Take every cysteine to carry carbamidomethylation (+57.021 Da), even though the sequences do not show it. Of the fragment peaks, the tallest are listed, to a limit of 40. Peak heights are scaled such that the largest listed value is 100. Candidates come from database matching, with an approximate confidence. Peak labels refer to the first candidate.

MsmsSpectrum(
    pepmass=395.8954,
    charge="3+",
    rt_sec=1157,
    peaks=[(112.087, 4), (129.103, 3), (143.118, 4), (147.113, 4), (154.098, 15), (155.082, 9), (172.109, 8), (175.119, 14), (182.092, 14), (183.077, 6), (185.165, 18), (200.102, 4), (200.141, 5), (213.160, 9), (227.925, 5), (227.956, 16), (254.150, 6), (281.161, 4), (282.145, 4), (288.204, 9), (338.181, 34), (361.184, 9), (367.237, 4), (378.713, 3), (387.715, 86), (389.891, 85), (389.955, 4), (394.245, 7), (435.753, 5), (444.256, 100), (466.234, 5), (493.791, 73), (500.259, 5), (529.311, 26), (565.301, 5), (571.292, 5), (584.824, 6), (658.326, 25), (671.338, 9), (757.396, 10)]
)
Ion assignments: imm(R-NH3) (112.087), a2 (172.109), y1 (175.119), b2-H2O (182.092), b2-NH3 (183.077), internal VL-CO (185.165), b2 (200.102), internal VL (213.160), b3-H2O (281.161), b3-NH3 (282.145), y6(2+) (338.181), y3 (361.184), y7-H2O(2+) (378.713), y7(2+) (387.715), precursor-H2O(3+) (389.891), b4-H2O (394.245), y8(2+) (444.256), y9(2+) (493.791), y4-NH3 (500.259), y10(2+) (529.311), y5-NH3 (571.292), y6-NH3 (658.326), y7-NH3 (757.396)
Interpretation: QAVLVSARGER, 0.99
Elemental formula: C49H88N18O16
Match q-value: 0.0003
Protein: Probable imidazolonepropionase (Amdhd1, G5C0T0)
Location: 14-24
Taxon: Heterocephalus glaber
Observed mass: 1184.664 Da

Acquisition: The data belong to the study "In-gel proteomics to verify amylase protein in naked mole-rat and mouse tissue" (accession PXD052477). Species in the dataset: Mus musculus and Heterocephalus glaber. Sample conditions: extract: in-gel tryptic digest. enzyme=trypsin. The fragmentation method was HCD, and the measurements were made on Orbitrap Exploris 480.